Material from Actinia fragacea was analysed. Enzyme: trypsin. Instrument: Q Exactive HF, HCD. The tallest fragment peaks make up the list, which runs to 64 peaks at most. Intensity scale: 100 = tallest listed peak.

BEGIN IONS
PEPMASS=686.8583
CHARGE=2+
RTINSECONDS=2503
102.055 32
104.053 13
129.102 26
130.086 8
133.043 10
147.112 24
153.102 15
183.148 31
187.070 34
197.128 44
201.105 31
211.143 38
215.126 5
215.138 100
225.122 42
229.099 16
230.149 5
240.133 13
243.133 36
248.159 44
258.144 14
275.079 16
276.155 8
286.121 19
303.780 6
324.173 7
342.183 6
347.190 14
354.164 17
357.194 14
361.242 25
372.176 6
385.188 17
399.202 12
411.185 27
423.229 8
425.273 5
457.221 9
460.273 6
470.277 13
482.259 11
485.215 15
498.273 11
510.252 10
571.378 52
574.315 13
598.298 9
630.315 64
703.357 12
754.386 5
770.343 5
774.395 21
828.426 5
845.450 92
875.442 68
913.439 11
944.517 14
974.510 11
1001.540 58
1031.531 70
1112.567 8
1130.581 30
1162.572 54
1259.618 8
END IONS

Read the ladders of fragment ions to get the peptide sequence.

The precursor has m/z 686.8583 and charge 2+, which gives a neutral mass of 1371.702 Da.

Series: y; read from: C-terminus; start: water plus a proton (19.018):
y1 147.112: +128.094 = K
y2 276.155: +129.043 = E
y3 347.190: +71.035 = A
y4 460.273: +113.083 = L/I
y5 574.315: +114.042 = N
y6 703.357: +129.042 = E
y7 774.395: +71.038 = A
y8 875.442: +101.047 = T
y9 974.510: +99.068 = V
y10 1031.531: +57.021 = G
y11 1162.572: +131.041 = M
y12 1259.618: +97.046 = P
Last y ion to MH+: 113.09 = L/I

b series (read from the N-terminus; start 1.007, a proton):
b2 211.143: +210.136 = a gap, perhaps L/I + P
b3 342.183: +131.040 = M
b4 399.202: +57.019 = G
b5 498.273: +99.071 = V
b(n) 913.439: +415.166 = an unassigned stretch

The peptide that matches is LPMGVTAENLAEK, with a calculated mass of 1371.707 Da. The steps do not tell L from I, so the letters chosen there are not shown by the ladders.

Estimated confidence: firm
Fragment ions: 102.055 is imm. E, 104.053 is imm. M, 129.102 is y1-H2O, 130.086 is y1-NH3, 147.112 is y1, 183.148 is a2, 211.143 is b2, 258.144 is y2-H2O, 276.155 is y2, 286.121 is PMG internal, 324.173 is b3-H2O, 342.183 is b3, 347.190 is y3, 385.188 is PMGV internal, 399.202 is b4, 460.273 is y4, 470.277 is a5, 498.273 is b5, 574.315 is y5, 630.315 is y12++, 703.357 is y6, 774.395 is y7, 875.442 is y8, 913.439 is b9, 974.510 is y9, 1031.531 is y10, 1162.572 is y11, 1259.618 is y12